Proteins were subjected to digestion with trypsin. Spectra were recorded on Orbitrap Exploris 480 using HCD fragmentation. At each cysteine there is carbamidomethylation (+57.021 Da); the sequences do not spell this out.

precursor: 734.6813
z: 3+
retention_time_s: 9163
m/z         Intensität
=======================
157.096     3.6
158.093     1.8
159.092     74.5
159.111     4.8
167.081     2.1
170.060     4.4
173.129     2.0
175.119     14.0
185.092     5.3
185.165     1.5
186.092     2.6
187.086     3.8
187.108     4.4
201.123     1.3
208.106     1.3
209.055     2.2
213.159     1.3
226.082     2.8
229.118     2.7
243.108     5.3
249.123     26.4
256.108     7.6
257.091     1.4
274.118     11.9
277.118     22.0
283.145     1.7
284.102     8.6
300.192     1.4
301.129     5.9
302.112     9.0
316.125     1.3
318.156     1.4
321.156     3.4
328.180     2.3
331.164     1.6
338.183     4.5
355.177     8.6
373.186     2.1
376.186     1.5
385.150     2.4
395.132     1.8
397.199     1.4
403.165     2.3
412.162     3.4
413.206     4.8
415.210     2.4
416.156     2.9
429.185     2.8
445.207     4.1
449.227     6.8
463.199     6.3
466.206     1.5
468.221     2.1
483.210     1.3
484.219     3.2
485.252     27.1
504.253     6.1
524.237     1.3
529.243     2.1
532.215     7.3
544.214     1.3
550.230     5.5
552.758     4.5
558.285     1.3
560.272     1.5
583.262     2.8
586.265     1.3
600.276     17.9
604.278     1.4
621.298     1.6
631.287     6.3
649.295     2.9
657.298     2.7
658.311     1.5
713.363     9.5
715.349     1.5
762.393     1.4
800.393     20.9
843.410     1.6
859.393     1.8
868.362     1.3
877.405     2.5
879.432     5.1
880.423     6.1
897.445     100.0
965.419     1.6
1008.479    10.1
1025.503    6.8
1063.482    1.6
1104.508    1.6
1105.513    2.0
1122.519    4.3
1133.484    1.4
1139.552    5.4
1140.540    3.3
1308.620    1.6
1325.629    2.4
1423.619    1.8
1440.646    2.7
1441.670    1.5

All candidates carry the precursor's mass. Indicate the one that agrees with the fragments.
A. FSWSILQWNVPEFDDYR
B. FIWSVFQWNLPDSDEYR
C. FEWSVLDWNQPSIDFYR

C. Matched b and y fragment ions: 3 for A, 2 for B and 19 for C.

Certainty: 0.99
Peak assignments:
int. PS-CO: 157.096
y1-NH3: 158.093
imm W: 159.092
int. SV-CO: 159.111
int. PS-H2O: 167.081
int. SI-CO: 173.129
y1: 175.119
int. PS: 185.092
int. VL-CO: 185.165
int. SV: 187.108
int. SI: 201.123
int. VL: 213.159
int. LD: 229.118
int. NQ: 243.108
a2: 249.123
int. WS-H2O: 256.108
int. WS: 274.118
b2: 277.118
int. SVL: 300.192
int. WN: 301.129
int. DW: 302.112
y2-NH3: 321.156
y2: 338.183
int. WSV-H2O: 355.177
int. WSV: 373.186
int. IDF: 376.186
int. PSID: 413.206
int. DWN: 416.156
int. WNQ: 429.185
y7^2+: 449.227
b3: 463.199
y3-NH3: 468.221
y3: 485.252
y8-H2O^2+: 504.253
int. LDWN: 529.243
b4-H2O: 532.215
int. DWNQ: 544.214
b4: 550.230
int. PSIDF: 560.272
y4: 600.276
a5: 621.298
b5-H2O: 631.287
b5: 649.295
y5: 713.363
b6: 762.393
y6: 800.393
b7-H2O: 859.393
b7: 877.405
y7-H2O: 879.432
y7-NH3: 880.423
y7: 897.445
y8-NH3: 1008.479
y8: 1025.503
b8: 1063.482
y9-NH3: 1122.519
y9: 1139.552
y10-NH3: 1308.620
y10: 1325.629
y11-NH3: 1423.619
y11: 1440.646